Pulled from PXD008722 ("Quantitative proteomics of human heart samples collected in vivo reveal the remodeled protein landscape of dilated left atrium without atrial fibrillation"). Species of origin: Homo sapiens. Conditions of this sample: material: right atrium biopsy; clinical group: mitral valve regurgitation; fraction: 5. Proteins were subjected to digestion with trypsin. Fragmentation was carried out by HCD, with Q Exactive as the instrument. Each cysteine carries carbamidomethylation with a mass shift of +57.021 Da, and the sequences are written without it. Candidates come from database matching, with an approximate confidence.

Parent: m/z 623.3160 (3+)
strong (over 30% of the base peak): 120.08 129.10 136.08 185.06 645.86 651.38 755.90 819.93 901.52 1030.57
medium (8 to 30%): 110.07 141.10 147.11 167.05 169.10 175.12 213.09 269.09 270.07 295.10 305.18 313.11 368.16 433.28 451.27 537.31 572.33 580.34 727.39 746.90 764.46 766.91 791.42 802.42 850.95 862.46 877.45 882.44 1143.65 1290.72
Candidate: NN[+0.9840]GAGYFLEHLAFKGTK (98%)
Elemental formula: C86H126N22O25
Monoisotopic mass: 1866.9264 Da
Precursor mass error: -0.1 ppm
Share of listed intensity explained: 78%
Backbone bonds with an ion: 15 of 16
Protein: Cytochrome b-c1 complex subunit 1, mitochondrial (UQCRC1, P31930)
Protein positions: 86-102
Order not shown by the fragments: G15-T16
Peak annotations: 755.90 is y13++ | 645.86 is y11++ | 819.93 is y15++ | 129.10 is y1-H2O | 901.52 is y8 | 1030.57 is y9 | 120.08 is imm(F) | 136.08 is imm(Y) | 651.38 is y6 | 764.46 is y7 | 791.42 is y14++ | 305.18 is y3 | 110.07 is imm(H) | 727.39 is y12++ | 1143.65 is y10 | 572.33 is y10++ | 580.34 is y5 | 877.45 is y16++ | 1290.72 is y11 | 147.11 is y1 | 451.27 is y8++ | 270.07 is b3-NH3 | 368.16 is int. GYF | 269.09 is b3-H2O | 746.90 is y13-H2O++ | 433.28 is y4